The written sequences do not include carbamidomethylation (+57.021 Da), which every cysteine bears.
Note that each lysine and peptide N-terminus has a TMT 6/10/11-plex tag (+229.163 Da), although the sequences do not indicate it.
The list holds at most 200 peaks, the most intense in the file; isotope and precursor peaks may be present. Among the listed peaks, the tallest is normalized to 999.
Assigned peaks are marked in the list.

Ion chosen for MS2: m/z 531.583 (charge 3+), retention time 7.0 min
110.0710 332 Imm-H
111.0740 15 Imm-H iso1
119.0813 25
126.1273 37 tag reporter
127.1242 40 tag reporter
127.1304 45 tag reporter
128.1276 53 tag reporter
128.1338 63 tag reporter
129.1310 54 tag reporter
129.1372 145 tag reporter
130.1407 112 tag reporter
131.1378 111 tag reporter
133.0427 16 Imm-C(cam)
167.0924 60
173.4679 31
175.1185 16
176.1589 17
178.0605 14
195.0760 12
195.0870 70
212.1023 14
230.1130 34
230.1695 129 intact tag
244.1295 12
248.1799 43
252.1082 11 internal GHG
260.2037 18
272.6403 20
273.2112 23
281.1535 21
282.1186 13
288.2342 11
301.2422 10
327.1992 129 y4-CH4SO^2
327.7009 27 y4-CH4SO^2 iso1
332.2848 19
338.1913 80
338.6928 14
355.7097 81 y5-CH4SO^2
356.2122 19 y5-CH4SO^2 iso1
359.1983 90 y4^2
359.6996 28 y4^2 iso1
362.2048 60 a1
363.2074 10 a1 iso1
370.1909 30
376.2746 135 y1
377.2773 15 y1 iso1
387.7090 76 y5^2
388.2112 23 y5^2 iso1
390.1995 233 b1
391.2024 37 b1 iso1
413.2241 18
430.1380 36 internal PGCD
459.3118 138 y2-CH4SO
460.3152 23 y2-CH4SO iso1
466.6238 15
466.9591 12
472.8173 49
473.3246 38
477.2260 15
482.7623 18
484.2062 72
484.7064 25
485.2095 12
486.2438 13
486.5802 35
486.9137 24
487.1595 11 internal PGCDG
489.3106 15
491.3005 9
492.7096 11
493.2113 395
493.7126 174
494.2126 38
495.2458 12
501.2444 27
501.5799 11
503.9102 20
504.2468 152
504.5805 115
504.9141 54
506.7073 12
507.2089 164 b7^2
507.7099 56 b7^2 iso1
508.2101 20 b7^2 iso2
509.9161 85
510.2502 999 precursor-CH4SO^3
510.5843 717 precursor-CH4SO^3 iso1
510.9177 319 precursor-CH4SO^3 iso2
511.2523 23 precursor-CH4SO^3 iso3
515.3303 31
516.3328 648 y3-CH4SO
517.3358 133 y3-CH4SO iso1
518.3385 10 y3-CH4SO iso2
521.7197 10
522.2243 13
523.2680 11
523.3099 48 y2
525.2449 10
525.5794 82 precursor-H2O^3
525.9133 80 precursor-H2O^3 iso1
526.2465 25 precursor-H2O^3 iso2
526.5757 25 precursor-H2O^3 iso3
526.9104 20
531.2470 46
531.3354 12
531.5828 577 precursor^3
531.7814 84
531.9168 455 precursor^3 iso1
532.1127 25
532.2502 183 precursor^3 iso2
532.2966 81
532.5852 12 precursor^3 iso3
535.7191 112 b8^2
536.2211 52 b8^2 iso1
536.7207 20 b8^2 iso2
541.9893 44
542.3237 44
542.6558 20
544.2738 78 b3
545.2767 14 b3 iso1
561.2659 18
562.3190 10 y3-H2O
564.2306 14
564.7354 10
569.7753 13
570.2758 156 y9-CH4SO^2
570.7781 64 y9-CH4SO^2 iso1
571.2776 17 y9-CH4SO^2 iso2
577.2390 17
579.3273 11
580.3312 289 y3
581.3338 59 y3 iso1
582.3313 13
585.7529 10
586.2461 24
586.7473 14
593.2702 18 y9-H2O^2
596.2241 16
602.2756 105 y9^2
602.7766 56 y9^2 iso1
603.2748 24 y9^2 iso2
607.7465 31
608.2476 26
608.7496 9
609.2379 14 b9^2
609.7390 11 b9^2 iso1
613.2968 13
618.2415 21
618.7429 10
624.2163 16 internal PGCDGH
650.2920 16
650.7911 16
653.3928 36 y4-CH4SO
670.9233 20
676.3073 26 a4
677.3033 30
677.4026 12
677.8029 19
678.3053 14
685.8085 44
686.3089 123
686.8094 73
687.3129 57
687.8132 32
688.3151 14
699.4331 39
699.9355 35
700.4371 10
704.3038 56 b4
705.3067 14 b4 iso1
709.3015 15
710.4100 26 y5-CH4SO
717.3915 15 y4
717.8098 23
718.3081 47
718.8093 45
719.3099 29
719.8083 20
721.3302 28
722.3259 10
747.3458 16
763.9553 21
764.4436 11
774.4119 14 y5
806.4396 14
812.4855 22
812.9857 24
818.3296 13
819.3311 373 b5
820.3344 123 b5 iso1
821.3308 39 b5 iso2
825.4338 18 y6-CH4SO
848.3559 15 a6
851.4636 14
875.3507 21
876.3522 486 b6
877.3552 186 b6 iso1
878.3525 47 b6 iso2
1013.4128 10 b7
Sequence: CPGCDGHGM(ox)K - confident
PTMs: oxidation on M9
Molecular formula: C58[13C]8H107N17[15N]2O20S3
Bonds covered: 8 of 9
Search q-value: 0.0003
Protein match: Mitochondrial protein import protein mas5-like protein (CTHT_0067190, G0SGQ5)
Taxon: Chaetomium thermophilum

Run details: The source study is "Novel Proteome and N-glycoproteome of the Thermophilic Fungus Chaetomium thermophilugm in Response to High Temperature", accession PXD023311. Organism(s): Thermochaetoides thermophila. Sample conditions: strain: CGMCC 3.17990; material: mycelium; medium: CCM medium; time: 3 days growth; temperature: 30, 50 and 55 °C mixed in one TMT set; fraction: 17. Enzymatic digestion was performed using trypsin. Run on Q Exactive Plus, fragmented with HCD.